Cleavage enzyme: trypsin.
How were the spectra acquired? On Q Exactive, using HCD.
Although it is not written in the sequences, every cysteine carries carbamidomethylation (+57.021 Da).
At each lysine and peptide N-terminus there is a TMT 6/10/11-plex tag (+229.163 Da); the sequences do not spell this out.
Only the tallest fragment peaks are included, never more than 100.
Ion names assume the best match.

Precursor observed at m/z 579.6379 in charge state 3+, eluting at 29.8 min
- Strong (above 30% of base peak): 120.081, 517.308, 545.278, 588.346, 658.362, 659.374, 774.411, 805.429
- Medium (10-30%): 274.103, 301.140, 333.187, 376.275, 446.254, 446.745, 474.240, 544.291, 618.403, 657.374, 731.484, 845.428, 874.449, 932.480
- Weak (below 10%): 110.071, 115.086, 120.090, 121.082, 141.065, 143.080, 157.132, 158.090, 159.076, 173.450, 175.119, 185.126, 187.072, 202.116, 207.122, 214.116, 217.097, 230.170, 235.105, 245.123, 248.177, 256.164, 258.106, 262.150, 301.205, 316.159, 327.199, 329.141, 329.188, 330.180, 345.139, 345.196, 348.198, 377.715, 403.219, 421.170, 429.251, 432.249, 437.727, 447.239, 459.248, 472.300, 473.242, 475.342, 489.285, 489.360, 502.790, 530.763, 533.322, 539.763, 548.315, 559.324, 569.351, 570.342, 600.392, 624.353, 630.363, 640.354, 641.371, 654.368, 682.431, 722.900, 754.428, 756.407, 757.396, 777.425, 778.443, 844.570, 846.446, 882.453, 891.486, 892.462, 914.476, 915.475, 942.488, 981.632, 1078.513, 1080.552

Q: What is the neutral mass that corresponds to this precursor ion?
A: 1735.892 Da, the result of (m/z minus 1.00728) times 3.

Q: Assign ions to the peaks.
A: int. AA-28 115.086 | imm(F) 120.081 | imm(F) M+1 121.082 | int. SA-18 141.065 | int. AA 143.080 | int. AL-28 157.132 | y(1)-17 158.090 | int. SA 159.076 | y(1) 175.119 | int. AL 185.126 | int. AN(deam) 187.072 | int. AAA 214.116 | whole tag 230.170 | y(2)-17 245.123 | int. AAL 256.164 | int. AN(deam)A 258.106 | y(2) 262.150 | int. SAN(deam) 274.103 | y(3)-17 316.159 | y(3) 333.187 | int. SAN(deam)A 345.139 | b(1) 345.196 | int. FSAN(deam) 421.170 | y(4)-17 429.251 | b(2) 474.240 | y(5) 517.308 | b(3) 545.278 | y(6)-18 570.342 | y(6) 588.346 | a(4) 630.363 | b(4)-18 640.354 | y(7)-18 641.371 | b(4) 658.362 | y(8)-18 756.407 | y(8) 774.411 | b(5) 805.429 | b(6)-18 874.449 | b(6) 892.462 | y(10)-18 914.476 | y(10)-18 M+1 915.475 | y(10) 932.480 | b(8) 1078.513

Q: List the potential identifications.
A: DEALFSAN(deam)AAALASR, probability 0.99

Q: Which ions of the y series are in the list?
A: y1, y2, y3, y5, y6, y8 and y10.

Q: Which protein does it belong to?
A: 5-methyltetrahydropteroyltriglutamate--homocysteine methyltransferase 1 (MS1, O50008), residues 373 to 387; the same sequence is also encoded elsewhere (other genes: 1).

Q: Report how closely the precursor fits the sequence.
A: The calculated m/z equals 579.6387; accordingly, the error equals -1.4 ppm.